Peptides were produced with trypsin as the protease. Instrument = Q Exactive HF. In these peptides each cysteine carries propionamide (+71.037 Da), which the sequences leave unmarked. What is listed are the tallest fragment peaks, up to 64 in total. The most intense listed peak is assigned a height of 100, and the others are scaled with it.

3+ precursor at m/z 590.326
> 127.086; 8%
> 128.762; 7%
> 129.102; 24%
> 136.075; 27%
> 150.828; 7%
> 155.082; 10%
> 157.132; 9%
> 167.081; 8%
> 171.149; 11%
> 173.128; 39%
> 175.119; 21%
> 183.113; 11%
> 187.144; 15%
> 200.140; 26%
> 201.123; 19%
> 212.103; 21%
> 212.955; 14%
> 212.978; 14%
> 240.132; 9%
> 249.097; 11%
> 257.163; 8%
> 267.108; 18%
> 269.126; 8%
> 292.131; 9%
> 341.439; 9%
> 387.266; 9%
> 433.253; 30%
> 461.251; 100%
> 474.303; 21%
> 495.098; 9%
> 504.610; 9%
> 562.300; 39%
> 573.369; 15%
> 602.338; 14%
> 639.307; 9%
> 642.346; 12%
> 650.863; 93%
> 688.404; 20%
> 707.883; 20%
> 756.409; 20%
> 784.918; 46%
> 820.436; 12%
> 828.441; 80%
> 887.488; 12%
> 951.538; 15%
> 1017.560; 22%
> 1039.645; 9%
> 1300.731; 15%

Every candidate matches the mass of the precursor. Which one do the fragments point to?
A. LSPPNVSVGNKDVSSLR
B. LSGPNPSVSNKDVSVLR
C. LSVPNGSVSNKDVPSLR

It is B, LSGPNPSVSNKDVSVLR. How many b and y ions match? 4 for A, 14 for B and 4 for C.

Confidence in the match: 0.99
Ions assigned: {"127.086": "int GP-CO", "155.082": "int GP", "173.128": "a2", "175.119": "y1", "183.113": "b2-H2O", "201.123": "b2", "212.103": "int PN", "240.132": "b3-H2O", "269.126": "int GPN", "387.266": "y3", "474.303": "y4", "504.610": "y14^3", "573.369": "y5", "602.338": "y11^2", "642.346": "y12-NH3^2", "650.863": "y12^2", "688.404": "y6", "707.883": "y13^2", "756.409": "y14^2", "784.918": "y15^2", "828.441": "y16^2", "1017.560": "y9", "1300.731": "y12"}